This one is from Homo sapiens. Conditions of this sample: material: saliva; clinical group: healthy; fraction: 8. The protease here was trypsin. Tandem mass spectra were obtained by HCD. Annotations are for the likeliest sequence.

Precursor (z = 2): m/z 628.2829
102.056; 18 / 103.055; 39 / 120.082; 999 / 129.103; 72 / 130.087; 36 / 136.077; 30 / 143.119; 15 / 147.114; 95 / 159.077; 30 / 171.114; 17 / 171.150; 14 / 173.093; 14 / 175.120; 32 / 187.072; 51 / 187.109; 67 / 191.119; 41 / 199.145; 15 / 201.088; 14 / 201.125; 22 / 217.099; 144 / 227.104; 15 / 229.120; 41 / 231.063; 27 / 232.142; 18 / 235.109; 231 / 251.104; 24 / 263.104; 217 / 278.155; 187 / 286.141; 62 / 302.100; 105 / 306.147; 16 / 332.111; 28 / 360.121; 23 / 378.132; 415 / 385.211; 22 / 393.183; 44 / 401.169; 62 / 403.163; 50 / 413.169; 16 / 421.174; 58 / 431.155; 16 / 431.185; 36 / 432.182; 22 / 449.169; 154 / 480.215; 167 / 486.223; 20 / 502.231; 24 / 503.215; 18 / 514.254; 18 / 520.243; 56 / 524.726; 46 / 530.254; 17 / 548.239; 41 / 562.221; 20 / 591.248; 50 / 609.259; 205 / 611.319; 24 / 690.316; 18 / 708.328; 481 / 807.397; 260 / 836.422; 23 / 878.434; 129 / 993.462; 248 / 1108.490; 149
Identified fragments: 147.114 -> y1; 278.155 -> y2; 393.183 -> y3; 480.215 -> y4; 609.259 -> y5; 708.328 -> y6; 807.397 -> y7; 878.434 -> y8; 993.462 -> y9; 1108.490 -> y10; 263.104 -> b2; 378.132 -> b3; 449.169 -> b4; 548.239 -> b5; 129.103 -> y1-H2O; 130.087 -> y1-NH3; 591.248 -> y5-H2O; 690.316 -> y6-H2O; 360.121 -> b3-H2O; 431.155 -> b4-H2O; 235.109 -> a2; 421.174 -> a4; 520.243 -> a5; 143.119 -> internal AV-CO; 159.077 -> internal DA-CO; 171.114 -> internal AV; 171.150 -> internal VV-CO; 187.072 -> internal DA; 199.145 -> internal VV; 201.125 -> internal VQ[+0.9840]-CO; 229.120 -> internal VQ[+0.9840]; 231.063 -> internal DD; 286.141 -> internal DAV; 302.100 -> internal DDA; 332.111 -> internal Q[+0.9840]SD; 385.211 -> internal DAVV; 401.169 -> internal DDAV; 120.082 -> imm F
Best hit: FDDAVVQ[+0.9840]SDMK, 99%
Formula: C53H82N12O21S
Error: +5.9 ppm
Share of listed intensity explained: 86%
From protein: Heat shock cognate 71 kDa protein (HSPA8, P11142)
Precursor neutral mass: 1254.551 Da
Order not fixed by the main ion series: none